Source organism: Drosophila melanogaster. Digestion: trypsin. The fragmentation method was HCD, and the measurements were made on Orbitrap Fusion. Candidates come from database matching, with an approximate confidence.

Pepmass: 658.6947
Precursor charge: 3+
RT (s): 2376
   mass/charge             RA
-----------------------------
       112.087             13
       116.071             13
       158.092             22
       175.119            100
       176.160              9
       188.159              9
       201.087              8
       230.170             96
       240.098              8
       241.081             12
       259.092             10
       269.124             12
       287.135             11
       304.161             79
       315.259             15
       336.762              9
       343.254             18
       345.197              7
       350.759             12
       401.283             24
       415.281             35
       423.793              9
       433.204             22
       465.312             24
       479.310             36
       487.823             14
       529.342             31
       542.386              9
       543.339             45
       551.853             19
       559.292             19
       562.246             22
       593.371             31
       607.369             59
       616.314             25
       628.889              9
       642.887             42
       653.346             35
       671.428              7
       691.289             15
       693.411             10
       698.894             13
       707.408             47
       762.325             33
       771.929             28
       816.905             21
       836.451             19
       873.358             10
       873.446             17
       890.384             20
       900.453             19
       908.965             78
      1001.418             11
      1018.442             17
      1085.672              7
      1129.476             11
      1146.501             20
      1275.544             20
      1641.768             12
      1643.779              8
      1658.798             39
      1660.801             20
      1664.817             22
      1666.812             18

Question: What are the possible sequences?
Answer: (tmt)-LK(tmt)EQQQAEEQER - very high

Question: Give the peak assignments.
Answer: 175.12 y1; 304.16 y2; 343.25 b1; 350.76 b2++; 415.28 b3++; 479.31 b4++; 1085.67 b5; 543.34 b5++; 607.37 b6++; 642.89 b7++; 707.41 b8++; 771.93 b9++; 158.09 y1-NH3; 287.14 y2-NH3; 698.89 b8-NH3++; 315.26 a1; 112.09 Imm-R-NH3; 230.17 intact tag

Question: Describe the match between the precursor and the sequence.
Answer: Using the theoretical m/z of 658.6934, one obtains an error of +2.0 ppm.

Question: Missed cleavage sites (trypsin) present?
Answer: Yes: after K2 (1 in all).

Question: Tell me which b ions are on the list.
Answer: b1, b2, b3, b4, b5, b6, b7, b8 and b9.

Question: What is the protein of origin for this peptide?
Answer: Myosin heavy chain 95F (jar, Q01989), residues 913 to 924.